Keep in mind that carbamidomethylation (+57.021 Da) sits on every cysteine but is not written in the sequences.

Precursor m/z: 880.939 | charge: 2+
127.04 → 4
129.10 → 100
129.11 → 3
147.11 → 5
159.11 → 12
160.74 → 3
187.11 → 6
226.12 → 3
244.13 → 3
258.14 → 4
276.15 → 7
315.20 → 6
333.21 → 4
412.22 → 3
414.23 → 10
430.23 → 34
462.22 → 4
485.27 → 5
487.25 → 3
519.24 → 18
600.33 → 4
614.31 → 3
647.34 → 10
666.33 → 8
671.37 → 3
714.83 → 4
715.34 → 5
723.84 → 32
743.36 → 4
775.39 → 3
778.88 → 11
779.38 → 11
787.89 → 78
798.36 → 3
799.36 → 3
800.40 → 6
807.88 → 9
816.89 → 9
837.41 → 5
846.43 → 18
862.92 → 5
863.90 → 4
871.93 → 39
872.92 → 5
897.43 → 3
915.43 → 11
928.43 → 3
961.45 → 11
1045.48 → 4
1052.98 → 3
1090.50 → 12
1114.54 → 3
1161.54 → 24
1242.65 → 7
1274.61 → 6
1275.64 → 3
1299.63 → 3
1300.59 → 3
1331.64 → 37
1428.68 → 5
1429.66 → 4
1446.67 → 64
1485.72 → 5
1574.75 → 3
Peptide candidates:
* SVKDGLAEDAQKGGEEK, very high, 99%
Modified residues: none
Calculated mass: 1759.8588 Da
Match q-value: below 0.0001
Protein: Ribosome-recycling factor (frr, A0A6N2VAX6)
Protein positions: 144-160
Observed mass: 1759.863 Da
Peak labels: y1-H2O 129.10 | y1 147.11 | a2 159.11 | b2 187.11 | int(KD) 244.13 | y2-H2O 258.14 | y2 276.15 | b3 315.20 | b4-H2O 412.22 | int(KDGL) 414.23 | b4 430.23 | y4 462.22 | b5 487.25 | y5 519.24 | b6 600.33 | y6 647.34 | y13^2+ 666.33 | b7 671.37 | y14-H2O^2+ 714.83 | y14-H2O^2+ isotope 715.34 | y14^2+ 723.84 | b15^2+ 743.36 | y7 775.39 | y15-H2O^2+ 778.88 | y15-NH3^2+ 779.38 | y15^2+ 787.89 | b16-NH3^2+ 799.36 | b16^2+ 807.88 | y16^2+ 837.41 | y8 846.43 | p-H2O^2+ 871.93 | b9-H2O 897.43 | b9 915.43 | y9 961.45 | y10 1090.50 | b11 1114.54 | y11 1161.54 | y12 1274.61 | y13 1331.64 | y14-NH3 1429.66 | y14 1446.67 | b15 1485.72 | y15 1574.75

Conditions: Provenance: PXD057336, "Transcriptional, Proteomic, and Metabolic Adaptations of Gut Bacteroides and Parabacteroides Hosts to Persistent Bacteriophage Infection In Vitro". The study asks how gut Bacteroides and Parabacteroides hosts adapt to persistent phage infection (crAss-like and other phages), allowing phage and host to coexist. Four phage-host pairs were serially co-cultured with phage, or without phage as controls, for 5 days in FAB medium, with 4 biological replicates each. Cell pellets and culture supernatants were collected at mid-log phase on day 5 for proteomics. For digestion, trypsin was used. Fragmentation was carried out by HCD, with Orbitrap Exploris 480 as the instrument.